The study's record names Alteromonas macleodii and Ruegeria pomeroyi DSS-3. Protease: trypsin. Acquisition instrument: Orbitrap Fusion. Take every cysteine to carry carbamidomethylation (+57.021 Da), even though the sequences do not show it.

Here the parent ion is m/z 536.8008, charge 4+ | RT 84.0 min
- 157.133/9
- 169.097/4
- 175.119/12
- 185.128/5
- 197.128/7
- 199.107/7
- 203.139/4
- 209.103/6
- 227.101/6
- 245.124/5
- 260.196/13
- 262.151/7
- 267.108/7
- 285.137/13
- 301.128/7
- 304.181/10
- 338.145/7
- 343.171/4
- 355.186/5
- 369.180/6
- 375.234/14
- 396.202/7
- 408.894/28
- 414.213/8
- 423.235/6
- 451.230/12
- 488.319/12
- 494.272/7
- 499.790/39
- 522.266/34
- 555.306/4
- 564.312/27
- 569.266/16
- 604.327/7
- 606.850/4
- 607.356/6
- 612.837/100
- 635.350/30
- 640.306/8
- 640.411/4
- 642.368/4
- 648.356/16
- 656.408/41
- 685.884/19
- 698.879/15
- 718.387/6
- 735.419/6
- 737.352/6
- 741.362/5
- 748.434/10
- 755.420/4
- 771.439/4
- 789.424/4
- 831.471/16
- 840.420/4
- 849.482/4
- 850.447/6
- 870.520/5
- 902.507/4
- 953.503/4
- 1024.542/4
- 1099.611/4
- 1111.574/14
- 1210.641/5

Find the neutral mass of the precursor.
In daltons, 2143.174, from (m/z − 1.00728) × 4.

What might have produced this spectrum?
1. ALEHAILTAPEARDPALLSR [99%]

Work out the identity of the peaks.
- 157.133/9 a2+
- 169.097/4 internal AP
- 175.119/12 y1+
- 185.128/5 b2+
- 197.128/7 ?
- 199.107/7 internal PE-CO
- 203.139/4 ?
- 209.103/6 internal HA
- 227.101/6 internal PE
- 245.124/5 y2-NH3+
- 260.196/13 ?
- 262.151/7 y2+
- 267.108/7 internal EH
- 285.137/13 ?
- 301.128/7 ?
- 304.181/10 ?
- 338.145/7 internal EHA
- 343.171/4 internal ARD
- 355.186/5 ?
- 369.180/6 ?
- 375.234/14 y3+
- 396.202/7 ?
- 408.894/28 y11+++
- 414.213/8 ?
- 423.235/6 a4+
- 451.230/12 b4+
- 488.319/12 y4+
- 494.272/7 a5+
- 499.790/39 y9++
- 522.266/34 b5+
- 555.306/4 y10-H2O++
- 564.312/27 y10++
- 569.266/16 internal PEARD
- 604.327/7 y11-NH3++
- 606.850/4 ?
- 607.356/6 a6+
- 612.837/100 y11++
- 635.350/30 b6+
- 640.306/8 ?
- 640.411/4 ?
- 642.368/4 ?
- 648.356/16 y12++
- 656.408/41 y6+
- 685.884/19 ?
- 698.879/15 y13++
- 718.387/6 ?
- 735.419/6 ?
- 737.352/6 ?
- 741.362/5 ?
- 748.434/10 b7+
- 755.420/4 y14++
- 771.439/4 y7+
- 789.424/4 ?
- 831.471/16 b8-H2O+
- 840.420/4 ?
- 849.482/4 b8+
- 850.447/6 ?
- 870.520/5 ?
- 902.507/4 b9-H2O+
- 953.503/4 ?
- 1024.542/4 ?
- 1099.611/4 ?
- 1111.574/14 ?
- 1210.641/5 ?
Apparently also in the isolation window: HYIPEVTEVRPVAV [z=3] - b2+ 301.13, b3+ 414.21, b5+ 640.31, y6+ 640.41, b7+ 840.42